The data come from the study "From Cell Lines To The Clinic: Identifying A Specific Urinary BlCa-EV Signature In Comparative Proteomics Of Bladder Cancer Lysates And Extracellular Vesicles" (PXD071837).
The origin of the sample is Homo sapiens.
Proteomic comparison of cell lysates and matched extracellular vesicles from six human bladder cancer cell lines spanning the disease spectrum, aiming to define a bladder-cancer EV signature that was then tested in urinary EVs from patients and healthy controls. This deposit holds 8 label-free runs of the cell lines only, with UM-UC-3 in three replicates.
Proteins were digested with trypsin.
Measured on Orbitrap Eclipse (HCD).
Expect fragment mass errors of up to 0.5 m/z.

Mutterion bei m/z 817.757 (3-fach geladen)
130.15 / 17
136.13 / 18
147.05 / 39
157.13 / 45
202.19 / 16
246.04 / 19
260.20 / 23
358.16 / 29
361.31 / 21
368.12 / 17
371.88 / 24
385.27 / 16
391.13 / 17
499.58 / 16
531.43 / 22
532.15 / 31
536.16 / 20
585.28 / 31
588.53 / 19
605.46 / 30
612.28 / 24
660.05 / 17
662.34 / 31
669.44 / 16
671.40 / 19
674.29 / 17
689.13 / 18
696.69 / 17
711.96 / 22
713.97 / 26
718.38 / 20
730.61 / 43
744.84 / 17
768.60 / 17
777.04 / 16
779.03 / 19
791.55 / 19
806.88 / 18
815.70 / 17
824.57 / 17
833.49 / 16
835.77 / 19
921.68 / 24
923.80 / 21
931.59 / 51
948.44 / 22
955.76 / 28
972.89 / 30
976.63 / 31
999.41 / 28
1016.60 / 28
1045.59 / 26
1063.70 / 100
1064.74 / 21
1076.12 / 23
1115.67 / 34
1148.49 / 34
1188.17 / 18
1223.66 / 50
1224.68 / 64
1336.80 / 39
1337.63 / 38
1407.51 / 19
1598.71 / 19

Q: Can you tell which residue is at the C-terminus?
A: It is lysine (K).

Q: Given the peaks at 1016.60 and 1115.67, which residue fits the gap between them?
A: The step is 99.07; valine (V) has residue mass 99.07 and matches it.

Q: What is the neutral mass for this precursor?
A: The expression (m/z − 1.00728) × 3 evaluates to 2450.249 Da.

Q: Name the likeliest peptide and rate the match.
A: ALSGGLYPVSAVLC[Carbamidomethyl]DDDIMLTIK
Confidence: 99%

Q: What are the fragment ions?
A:
130.15,y1-NH3
136.13,imm(Y)
147.05,y1
157.13,a2
260.20,y2
361.31,y3
368.12,b5-H2O
605.46,y5
612.28,y10(2+)
660.05,y11-H2O(2+)
662.34,b7
718.38,y6 or y12(2+)
833.49,y7
931.59,y8-NH3
948.44,y8
1016.60,b11
1045.59,y9-H2O
1063.70,y9
1064.74,y9 iso1
1115.67,b12
1223.66,y10
1336.80,y11
1337.63,y11 iso1

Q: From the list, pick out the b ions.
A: b7, b11 and b12.

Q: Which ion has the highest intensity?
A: The peak at m/z 1063.70 is y9: the last 9 residues (DDDIMLTIK), charge 1+.

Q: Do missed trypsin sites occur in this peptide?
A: No missed sites.

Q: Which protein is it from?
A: Ornithine aminotransferase, mitochondrial (OAT, P04181), residues 293 to 315.